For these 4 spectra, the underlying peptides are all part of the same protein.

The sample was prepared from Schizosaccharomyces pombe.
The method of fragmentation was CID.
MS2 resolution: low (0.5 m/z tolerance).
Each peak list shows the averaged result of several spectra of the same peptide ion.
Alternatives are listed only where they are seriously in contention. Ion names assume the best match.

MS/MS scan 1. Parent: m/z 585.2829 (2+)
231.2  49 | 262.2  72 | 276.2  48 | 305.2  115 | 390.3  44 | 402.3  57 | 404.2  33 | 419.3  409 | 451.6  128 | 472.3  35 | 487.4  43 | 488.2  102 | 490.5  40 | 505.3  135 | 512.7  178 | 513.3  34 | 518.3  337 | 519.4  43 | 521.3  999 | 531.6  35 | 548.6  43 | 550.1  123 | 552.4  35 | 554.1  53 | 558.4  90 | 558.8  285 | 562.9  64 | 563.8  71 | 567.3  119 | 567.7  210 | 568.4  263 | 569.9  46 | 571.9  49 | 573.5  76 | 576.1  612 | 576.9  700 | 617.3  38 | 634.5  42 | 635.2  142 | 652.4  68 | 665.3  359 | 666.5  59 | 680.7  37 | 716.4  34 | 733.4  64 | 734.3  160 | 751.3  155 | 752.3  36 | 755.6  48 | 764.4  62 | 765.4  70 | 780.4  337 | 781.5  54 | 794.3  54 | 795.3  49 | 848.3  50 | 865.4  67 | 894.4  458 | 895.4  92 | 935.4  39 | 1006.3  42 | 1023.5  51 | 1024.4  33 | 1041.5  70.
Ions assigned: y3 = 305.2, y4 = 419.3, y5 = 518.3, y6 = 665.3, y7 = 780.4, y8 = 894.4, y9 = 1041.5, y9 2+ = 521.3, b3 = 276.2, b4 = 390.3, b5 = 505.3, b6 = 652.4, b7 = 751.3, b8 = 865.4, y4-NH3 = 402.3, b5-NH3 = 488.2, b6-NH3 = 635.2, b7-H2O = 733.4, b7-NH3 = 734.3, b8-NH3 = 848.3, b9-NH3 = 935.4, parent-H2O 2+ = 576.1, y5 M+1 = 519.4, b7 M+1 = 752.3, y7 M+1 = 781.5, y8 M+1 = 895.4
Peptide candidates:
  GAFNDFVNSAK | 99%

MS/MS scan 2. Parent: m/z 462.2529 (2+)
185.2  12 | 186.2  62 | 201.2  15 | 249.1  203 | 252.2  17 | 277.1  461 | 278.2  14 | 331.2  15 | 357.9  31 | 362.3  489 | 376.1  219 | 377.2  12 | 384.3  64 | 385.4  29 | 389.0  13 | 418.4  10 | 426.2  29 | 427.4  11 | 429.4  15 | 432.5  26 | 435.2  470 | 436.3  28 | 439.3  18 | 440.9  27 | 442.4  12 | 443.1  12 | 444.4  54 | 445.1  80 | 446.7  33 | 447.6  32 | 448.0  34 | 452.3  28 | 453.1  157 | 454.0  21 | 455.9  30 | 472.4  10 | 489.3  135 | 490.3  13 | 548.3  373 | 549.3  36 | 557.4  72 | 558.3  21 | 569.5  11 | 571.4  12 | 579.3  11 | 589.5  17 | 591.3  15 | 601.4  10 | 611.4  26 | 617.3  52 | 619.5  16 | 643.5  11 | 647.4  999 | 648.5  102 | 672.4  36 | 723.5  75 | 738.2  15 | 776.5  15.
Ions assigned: y3 = 435.2, y4 = 548.3, y5 = 647.4, b2 = 277.1, b3 = 376.1, b4 = 489.3, a2 = 249.1, parent-H2O 2+ = 453.1, b3 M+1 = 377.2, y3 M+1 = 436.3, b4 M+1 = 490.3, y4 M+1 = 549.3, y5 M+1 = 648.5
Peptide candidates:
  FEVIPYR | 95%

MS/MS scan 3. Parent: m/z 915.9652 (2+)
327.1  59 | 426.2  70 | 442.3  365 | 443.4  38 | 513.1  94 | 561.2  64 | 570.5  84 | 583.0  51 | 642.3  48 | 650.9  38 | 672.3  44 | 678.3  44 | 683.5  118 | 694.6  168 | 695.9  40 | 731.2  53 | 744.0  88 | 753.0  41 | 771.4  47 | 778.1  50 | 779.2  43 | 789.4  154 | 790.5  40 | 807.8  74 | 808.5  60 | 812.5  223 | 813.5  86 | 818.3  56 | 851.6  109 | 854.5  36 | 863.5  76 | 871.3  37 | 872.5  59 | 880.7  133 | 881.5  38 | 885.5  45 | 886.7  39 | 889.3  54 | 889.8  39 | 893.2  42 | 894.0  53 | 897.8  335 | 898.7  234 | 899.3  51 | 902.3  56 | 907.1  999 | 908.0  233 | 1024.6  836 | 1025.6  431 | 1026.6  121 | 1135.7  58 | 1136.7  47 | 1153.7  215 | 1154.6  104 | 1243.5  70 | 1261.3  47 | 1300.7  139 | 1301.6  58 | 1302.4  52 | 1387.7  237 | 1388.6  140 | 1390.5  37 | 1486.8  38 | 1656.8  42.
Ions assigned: y4 = 442.3, y5 = 570.5, y6 = 683.5, y7 = 812.5, y9 = 1024.6, y9 2+ = 513.1, y10 = 1153.7, y11 = 1300.7, y11 2+ = 650.9, y12 = 1387.7, y12 2+ = 694.6, y16 2+ = 851.6, b7 = 678.3, b16 = 1656.8, y10-H2O = 1135.7, b4-H2O = 327.1, b5-H2O = 426.2, b8-H2O = 789.4, b12-H2O = 1243.5, y13 2+ or b14 2+ = 744.0, parent-H2O 2+ = 907.1, y4 M+1 = 443.4, b8-H2O M+1 = 790.5, y7 M+1 = 813.5, y9 M+1 = 1025.6, y10 M+1 = 1154.6, y11 M+1 = 1301.6, y12 M+1 = 1388.6
Peptide candidates:
  ESGAVSFEPDELKPVAR | 99%

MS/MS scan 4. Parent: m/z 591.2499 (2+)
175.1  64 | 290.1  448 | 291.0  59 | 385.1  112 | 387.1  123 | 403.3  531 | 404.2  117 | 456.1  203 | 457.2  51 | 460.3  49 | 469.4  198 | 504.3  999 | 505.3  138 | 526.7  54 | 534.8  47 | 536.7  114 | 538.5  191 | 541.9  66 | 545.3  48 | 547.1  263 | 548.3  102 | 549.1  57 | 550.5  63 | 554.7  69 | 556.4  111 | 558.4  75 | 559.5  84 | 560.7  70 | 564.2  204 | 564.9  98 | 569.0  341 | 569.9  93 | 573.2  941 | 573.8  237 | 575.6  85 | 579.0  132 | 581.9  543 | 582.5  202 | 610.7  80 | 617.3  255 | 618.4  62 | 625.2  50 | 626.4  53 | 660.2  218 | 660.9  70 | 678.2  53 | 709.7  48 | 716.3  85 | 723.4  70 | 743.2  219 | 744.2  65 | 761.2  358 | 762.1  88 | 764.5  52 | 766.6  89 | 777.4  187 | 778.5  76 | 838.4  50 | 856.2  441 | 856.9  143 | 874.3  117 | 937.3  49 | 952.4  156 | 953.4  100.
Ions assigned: y1 = 175.1, y2 = 290.1, y3 = 403.3, y4 = 504.3, y5 = 617.3, y6 = 777.4, y7 = 937.3, y7 2+ = 469.4, y8 2+ = 526.7, b5 = 678.2, b3-H2O = 387.1, b4-H2O = 547.1, b5-H2O = 660.2, b6-H2O = 761.2, b7-H2O = 874.3, parent-H2O 2+ = 581.9, y3 M+1 = 404.2, y4 M+1 = 505.3, y5 M+1 = 618.4, b6-H2O M+1 = 762.1, y6 M+1 = 778.5
Peptide candidates:
  EDC[Carbamidomethyl]C[Carbamidomethyl]LTIDR | 99%

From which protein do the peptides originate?
Uncharacterized protein C19F5.03 (SPBC19F5.03, O60162).

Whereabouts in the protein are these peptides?
EDCCLTIDR (16-24), ESGAVSFEPDELKPVAR (25-41), FEVIPYR (84-90), GAFNDFVNSAK (459-469).

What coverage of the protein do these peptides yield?
covered=44; length=598 residues; coverage=7%